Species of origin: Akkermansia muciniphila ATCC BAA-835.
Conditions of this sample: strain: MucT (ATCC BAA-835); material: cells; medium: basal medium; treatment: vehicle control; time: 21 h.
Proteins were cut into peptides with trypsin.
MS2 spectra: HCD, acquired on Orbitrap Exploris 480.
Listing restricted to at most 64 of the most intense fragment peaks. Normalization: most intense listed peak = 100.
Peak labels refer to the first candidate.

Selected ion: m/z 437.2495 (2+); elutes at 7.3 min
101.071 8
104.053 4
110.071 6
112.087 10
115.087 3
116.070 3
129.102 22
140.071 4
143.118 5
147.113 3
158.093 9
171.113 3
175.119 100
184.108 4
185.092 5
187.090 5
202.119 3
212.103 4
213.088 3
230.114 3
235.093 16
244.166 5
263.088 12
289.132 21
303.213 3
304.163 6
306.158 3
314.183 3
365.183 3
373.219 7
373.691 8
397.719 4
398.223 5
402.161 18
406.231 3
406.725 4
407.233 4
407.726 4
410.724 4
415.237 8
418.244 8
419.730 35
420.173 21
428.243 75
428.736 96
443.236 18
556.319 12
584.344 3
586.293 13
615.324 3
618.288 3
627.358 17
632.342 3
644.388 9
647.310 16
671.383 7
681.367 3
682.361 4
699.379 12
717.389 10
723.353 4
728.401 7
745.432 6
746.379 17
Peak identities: y1+ +R at 175.119, y2+ +E at 304.163, y5+ +AIR at 644.388, y6+ +T at 745.432, y6++ at 373.219, b2+ +QT at 230.114, b6+ at 699.379, y1-NH3+ at 158.093, y3-NH3+ at 443.236, y4-NH3+ at 556.319, y5-NH3+ at 627.358, y5-NH3++ at 314.183, y6-NH3+ at 728.401, b2-H2O+ at 212.103, b2-NH3+ at 213.088, b6-H2O+ at 681.367, b6-NH3+ at 682.361, a1+ at 101.071, a2+ at 202.119, a6+ at 671.383, precursor-H2O++ at 428.243, precursor-NH3++ at 428.736, R-NH3 immonium at 112.087
Sequences that fit:
  QTAIRER [95%]
Mods: none
Monoisotopic mass: 872.4828 Da
Protein's organism: Akkermansia muciniphila
Measured neutral mass: 872.484 Da
Order not fixed by the main ion series: A3-R5